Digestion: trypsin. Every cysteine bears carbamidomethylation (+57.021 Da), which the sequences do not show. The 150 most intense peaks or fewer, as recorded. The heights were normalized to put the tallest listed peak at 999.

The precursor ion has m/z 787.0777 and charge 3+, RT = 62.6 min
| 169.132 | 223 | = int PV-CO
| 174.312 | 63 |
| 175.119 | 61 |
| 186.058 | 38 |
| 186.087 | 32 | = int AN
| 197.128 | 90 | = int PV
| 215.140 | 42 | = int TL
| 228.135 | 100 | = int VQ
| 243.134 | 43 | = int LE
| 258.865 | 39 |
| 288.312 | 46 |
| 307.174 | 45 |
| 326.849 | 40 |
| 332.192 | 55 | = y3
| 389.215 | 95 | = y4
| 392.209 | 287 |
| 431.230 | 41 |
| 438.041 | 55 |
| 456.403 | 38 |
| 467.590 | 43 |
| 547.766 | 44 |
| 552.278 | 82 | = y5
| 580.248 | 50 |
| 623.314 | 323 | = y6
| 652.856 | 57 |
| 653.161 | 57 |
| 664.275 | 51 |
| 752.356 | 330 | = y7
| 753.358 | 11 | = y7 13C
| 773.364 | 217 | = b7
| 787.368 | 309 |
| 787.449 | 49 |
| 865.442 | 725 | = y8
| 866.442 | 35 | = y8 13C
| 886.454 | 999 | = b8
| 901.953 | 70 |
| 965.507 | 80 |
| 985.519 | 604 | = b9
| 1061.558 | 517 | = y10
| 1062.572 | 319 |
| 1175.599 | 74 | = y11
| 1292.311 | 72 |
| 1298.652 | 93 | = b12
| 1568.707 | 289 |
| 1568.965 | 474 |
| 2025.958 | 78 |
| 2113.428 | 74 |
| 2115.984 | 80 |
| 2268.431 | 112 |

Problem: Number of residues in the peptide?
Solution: The peptide has 22 residues.

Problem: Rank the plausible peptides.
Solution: KGTLEDQ(+0.98)IVQANPVLEAYGNAK
Reliability: good, 90%

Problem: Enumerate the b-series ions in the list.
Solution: b7, b8, b9 and b12.